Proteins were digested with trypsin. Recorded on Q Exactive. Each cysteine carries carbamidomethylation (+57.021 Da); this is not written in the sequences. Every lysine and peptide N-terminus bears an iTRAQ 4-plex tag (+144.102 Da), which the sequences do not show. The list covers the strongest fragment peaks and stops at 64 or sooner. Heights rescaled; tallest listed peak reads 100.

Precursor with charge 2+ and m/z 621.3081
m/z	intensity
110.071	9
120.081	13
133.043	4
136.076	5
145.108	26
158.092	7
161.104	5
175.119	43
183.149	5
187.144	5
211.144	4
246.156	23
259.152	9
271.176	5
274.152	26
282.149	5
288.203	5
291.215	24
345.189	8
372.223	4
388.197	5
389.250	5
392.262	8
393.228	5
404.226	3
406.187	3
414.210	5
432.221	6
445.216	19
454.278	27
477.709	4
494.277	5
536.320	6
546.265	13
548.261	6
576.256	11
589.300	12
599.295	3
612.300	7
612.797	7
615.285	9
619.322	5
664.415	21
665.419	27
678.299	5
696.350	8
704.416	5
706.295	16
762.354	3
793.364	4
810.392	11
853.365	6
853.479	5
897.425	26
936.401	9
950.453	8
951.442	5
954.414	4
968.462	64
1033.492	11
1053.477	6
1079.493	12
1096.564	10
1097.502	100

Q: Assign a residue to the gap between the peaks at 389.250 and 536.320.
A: With a residue mass of 147.068, phenylalanine (F) matches the gap of 147.070.

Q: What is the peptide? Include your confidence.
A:
- EASNCFTIR, 99%

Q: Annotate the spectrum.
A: 120.081 (immonium F), 133.043 (immonium C(cam)), 145.108 (intact tag), 158.092 (y1-17), 175.119 (y1), 246.156 (a1), 271.176 (y2-17), 274.152 (b1), 288.203 (y2), 345.189 (b2), 372.223 (y3-17), 389.250 (y3), 404.226 (a3), 414.210 (b3-18), 432.221 (b3), 536.320 (y4), 546.265 (b4), 612.300 (prec-18(2+)), 612.797 (prec-17(2+)), 678.299 (a5), 696.350 (y5), 706.295 (b5), 793.364 (y6-17), 810.392 (y6), 853.365 (b6), 897.425 (y7), 936.401 (b7-18), 950.453 (y8-18), 951.442 (y8-17), 954.414 (b7), 968.462 (y8)

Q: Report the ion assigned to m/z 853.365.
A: m/z 853.365 is b6: the first 6 residues (EASNCF), charge 1+.

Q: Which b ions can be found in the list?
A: b1, b2, b3, b4, b5, b6 and b7.